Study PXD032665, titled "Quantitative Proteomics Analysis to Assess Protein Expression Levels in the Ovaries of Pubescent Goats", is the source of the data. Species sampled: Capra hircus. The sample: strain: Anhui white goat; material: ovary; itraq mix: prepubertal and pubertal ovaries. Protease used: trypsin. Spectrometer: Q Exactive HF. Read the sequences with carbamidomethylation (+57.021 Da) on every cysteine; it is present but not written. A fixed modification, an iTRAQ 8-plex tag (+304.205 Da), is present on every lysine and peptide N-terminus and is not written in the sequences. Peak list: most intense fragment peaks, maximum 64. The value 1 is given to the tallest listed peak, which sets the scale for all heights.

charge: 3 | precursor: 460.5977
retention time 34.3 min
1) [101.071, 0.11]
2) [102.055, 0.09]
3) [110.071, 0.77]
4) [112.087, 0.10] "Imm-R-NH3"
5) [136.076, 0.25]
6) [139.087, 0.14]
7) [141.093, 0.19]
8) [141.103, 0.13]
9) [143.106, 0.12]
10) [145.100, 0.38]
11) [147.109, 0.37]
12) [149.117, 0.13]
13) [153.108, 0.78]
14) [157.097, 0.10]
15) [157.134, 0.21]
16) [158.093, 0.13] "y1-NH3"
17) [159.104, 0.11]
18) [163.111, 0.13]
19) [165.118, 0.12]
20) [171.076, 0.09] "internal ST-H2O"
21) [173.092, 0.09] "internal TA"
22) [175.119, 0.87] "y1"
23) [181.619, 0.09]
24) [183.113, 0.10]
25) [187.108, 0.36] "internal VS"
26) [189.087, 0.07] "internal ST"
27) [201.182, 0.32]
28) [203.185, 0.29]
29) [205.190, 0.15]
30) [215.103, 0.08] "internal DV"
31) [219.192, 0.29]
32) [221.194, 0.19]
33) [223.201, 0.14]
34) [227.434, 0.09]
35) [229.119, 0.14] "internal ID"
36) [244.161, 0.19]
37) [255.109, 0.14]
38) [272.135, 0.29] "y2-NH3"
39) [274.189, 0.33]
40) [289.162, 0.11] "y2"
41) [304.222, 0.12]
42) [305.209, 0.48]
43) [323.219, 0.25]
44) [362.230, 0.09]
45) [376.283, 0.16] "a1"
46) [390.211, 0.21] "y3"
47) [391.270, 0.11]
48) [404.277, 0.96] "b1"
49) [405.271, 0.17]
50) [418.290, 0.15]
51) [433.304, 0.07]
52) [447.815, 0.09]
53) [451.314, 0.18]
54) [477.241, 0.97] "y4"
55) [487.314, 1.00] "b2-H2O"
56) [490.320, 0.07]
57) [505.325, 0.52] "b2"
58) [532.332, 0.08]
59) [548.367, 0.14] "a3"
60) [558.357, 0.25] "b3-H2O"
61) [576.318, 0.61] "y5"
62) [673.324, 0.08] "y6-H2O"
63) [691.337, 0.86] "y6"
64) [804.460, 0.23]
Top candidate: VTAIDVSTNR [very high]
Precursor error: -0.7 ppm | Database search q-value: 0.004 | Protein: Heat shock protein family A (Hsp70) member 12B (HSPA12B, A0A8C2QV35) | Location: 713-722 | Taxon: Capra hircus